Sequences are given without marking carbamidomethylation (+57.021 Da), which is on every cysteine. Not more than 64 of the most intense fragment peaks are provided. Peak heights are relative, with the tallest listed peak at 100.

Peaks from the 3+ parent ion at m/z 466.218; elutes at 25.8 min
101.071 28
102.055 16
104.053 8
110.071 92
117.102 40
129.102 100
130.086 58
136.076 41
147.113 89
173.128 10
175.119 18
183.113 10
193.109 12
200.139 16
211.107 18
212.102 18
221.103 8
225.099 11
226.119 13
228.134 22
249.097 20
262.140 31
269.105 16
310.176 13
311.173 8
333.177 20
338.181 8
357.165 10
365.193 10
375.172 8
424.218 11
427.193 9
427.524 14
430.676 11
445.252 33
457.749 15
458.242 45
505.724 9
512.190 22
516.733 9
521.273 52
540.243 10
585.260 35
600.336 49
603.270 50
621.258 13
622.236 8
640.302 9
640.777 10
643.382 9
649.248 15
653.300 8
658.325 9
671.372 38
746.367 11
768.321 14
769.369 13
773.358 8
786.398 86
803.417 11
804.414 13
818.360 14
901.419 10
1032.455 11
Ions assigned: 129.102 y1-H2O+, 110.071 Imm-H, 147.113 y1+, 130.086 y1-NH3+, 521.273 y4+, 136.076 Imm-Y, 585.260 y9++, 101.071 Imm-Q, 512.190 internal HMQD, 228.134 b2+, 211.107 b2-NH3+, 200.139 a2+, 310.176 y2+, 1032.455 y8+, 424.218 y3+, 640.777 y10-NH3++, 901.419 y7+, 365.193 b3+, 658.325 y5+, 516.733 y8++, 104.053 Imm-M, 773.358 y6+
Peptide call: VQHMQDHPNYK
Confidence: very high
Modified residues: none
Elemental formula: C60H89N19O18S
Matched intensity: 46%
Protein: Transcription factor SOX-17 (SOX17, Q9H6I2)
Location: 126-136
Order not shown by the fragments: V1-Q2

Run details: Organism(s): Homo sapiens. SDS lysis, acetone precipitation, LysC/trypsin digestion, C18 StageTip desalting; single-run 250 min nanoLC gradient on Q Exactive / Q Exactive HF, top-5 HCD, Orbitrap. The sample: material: high-grade serous ovarian tumour tissue; clinical group: high-grade serous ovarian cancer. The proteins were cleaved with trypsin. Peptide fragmentation: HCD.